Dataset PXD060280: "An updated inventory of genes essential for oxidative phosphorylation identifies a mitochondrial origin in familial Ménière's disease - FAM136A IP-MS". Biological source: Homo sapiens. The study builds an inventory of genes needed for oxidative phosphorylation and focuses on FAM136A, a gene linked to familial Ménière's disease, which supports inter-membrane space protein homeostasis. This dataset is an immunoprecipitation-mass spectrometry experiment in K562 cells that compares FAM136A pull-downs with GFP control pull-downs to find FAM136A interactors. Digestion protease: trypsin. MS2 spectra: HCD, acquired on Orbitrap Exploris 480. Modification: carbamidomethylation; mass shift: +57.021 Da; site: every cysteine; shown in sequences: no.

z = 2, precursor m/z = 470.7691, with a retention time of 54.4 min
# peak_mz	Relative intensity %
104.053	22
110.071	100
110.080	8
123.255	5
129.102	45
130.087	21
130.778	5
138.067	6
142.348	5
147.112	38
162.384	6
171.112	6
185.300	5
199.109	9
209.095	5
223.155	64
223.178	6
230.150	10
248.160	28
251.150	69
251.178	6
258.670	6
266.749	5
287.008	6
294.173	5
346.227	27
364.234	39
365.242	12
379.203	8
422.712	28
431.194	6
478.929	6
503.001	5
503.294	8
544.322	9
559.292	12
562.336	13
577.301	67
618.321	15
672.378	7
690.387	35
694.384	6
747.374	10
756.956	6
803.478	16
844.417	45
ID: HLIPTMTK
P(correct): 99%
Other possibilities: none
Intensity explained: 75%
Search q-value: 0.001
Protein: Protein FAM136A (FAM136A, Q96C01)
Organism: Homo sapiens
Precursor neutral mass: 939.524 Da
Cleavage: one end was not made by the enzyme
Stretches of unproven order: P4-T5
Fragment annotation: 104.05 -> imm M, 110.07 -> imm H, 129.10 -> y1-H2O+, 130.09 -> y1-NH3+, 147.11 -> y1+, 171.11 -> int PT-CO, 199.11 -> int PT, 223.16 -> a2+, 230.15 -> y2-H2O+, 248.16 -> y2+, 251.15 -> b2+, 346.23 -> b3-H2O+, 364.23 -> b3+, 379.20 -> y3+, 431.19 -> int PTMT, 544.32 -> b5-H2O+, 559.29 -> y5-H2O+, 562.34 -> b5+, 577.30 -> y5+, 672.38 -> y6-H2O+, 690.39 -> y6+, 803.48 -> y7+